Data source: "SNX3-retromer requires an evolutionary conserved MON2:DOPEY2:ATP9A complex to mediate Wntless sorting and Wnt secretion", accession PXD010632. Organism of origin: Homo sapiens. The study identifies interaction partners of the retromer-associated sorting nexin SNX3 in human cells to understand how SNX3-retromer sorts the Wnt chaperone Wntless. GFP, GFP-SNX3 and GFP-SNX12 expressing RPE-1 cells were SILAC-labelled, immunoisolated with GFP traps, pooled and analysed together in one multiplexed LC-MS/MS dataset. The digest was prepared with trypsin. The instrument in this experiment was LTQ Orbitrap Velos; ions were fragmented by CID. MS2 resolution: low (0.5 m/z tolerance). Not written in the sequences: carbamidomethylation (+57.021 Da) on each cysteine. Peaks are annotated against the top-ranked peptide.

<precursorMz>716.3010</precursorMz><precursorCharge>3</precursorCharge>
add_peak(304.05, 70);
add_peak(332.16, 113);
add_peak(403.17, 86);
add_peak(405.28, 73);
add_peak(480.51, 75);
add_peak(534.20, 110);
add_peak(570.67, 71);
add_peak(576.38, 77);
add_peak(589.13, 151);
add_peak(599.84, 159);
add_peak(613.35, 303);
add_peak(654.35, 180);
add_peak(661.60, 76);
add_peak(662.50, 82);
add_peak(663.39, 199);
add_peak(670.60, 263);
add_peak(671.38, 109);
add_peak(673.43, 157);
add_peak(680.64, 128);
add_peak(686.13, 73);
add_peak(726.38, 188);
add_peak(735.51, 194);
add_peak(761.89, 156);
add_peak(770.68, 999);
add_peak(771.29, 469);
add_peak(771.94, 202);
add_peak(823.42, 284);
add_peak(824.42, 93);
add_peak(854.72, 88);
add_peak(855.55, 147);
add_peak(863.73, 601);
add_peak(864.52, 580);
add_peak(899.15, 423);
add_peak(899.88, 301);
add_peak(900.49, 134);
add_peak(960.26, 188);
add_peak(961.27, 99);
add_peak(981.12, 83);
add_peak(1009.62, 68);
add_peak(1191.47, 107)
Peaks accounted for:
405.28 y3 +YGR(+10.01)
534.20 y4 +E
663.39 y5 +E
823.42 y6 +C
960.26 y7 +H
480.51 y7++
613.35 y9++ +K(+8.01)E
670.60 y10++ +D
735.51 y11++ +E
770.68 y12++ +A
863.73 y13++ +W
576.38 y13+++
899.15 y14++ +A
981.12 y15++ +Y
1009.62 y16++ +G
673.43 y16+++
304.05 b5++
726.38 y11-H2O++
761.89 y12-H2O++
403.17 b4-H2O
589.13 b5-H2O
332.16 b3-H2O or y5++
824.42 y6 M+1
961.27 y7 M+1
Likeliest peptide: EGYAWAEDK(+8.01)EHCEEYGR(+10.01)
Match probability: 0.99
Could also be: none close
Precursor error: -0.2 ppm | Bonds covered: 13 of 16 | Source protein: RNA-splicing ligase RtcB homolog (RTCB, Q9Y3I0) | Position in protein: 182-198 | Species: Homo sapiens | Stretches of unproven order: K9-E10, Y15-R17